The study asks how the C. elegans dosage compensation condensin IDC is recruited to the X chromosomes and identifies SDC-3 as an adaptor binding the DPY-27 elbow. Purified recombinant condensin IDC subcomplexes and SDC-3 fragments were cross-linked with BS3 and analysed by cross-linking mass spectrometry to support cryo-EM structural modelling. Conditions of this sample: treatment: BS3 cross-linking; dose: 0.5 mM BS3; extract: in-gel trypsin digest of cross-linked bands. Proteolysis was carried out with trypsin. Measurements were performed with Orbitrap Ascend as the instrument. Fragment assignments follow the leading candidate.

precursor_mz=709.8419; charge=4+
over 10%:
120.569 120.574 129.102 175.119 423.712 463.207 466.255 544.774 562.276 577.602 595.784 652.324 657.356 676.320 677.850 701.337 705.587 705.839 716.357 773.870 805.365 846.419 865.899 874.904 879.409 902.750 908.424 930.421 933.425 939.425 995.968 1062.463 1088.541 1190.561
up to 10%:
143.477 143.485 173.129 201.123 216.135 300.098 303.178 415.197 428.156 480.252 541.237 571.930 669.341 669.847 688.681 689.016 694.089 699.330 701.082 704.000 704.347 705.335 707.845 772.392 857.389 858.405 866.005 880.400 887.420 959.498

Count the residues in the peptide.
Residues: 22.

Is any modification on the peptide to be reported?
Yes, the peptide bears oxidation on M6, oxidation on W10 and carbamidomethylation on C20.

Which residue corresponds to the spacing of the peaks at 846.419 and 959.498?
The difference is 113.079, which corresponds to leucine or isoleucine (L/I), residue mass 113.084.

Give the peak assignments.
y13-H2O²⁺ at 865.899; y14²⁺ at 939.425; y13²⁺ at 874.904; y21³⁺ at 908.424; y3 at 463.207; y12²⁺ at 773.870; y8 at 1062.463; b9 at 1088.541; p-NH3⁴⁺ at 705.587; b9²⁺ at 544.774; y14-H2O²⁺ at 930.421; y5 at 676.320; y15²⁺ at 995.968; y20³⁺ at 879.409; b6-NH3 at 701.337; p-NH3⁴⁺ iso1 at 705.839; b7 at 846.419; y11²⁺ at 716.357; y9 at 1190.561; y6 at 805.365; b7²⁺ at 423.712; y10²⁺ at 652.324; y4 at 562.276; y9²⁺ at 595.784; y7 at 933.425; y1 at 175.119; p-H2O⁴⁺ at 705.335; b8²⁺ at 480.252; a2 at 173.129; b7-NH3²⁺ at 415.197; b2 at 201.123; y11-NH3²⁺ at 707.845; b8 at 959.498; int(SK) at 216.135; y2 at 303.178

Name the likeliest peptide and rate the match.
ISKQNM[Oxidation]QLEW[Oxidation]DQLKEQENVC[Carbamidomethyl]QR [fairly confident]

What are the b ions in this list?
b2, b7, b8 and b9.

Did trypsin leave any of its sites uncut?
n = 2; after K3 and K14.

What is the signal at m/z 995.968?
The peak at m/z 995.968 comes from y15²⁺, that is, the last 15 residues (LEWDQLKEQENVCQR), charge 2+.

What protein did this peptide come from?
Chromosome condensation protein dpy-27 (dpy-27, P48996), residues 446 to 467.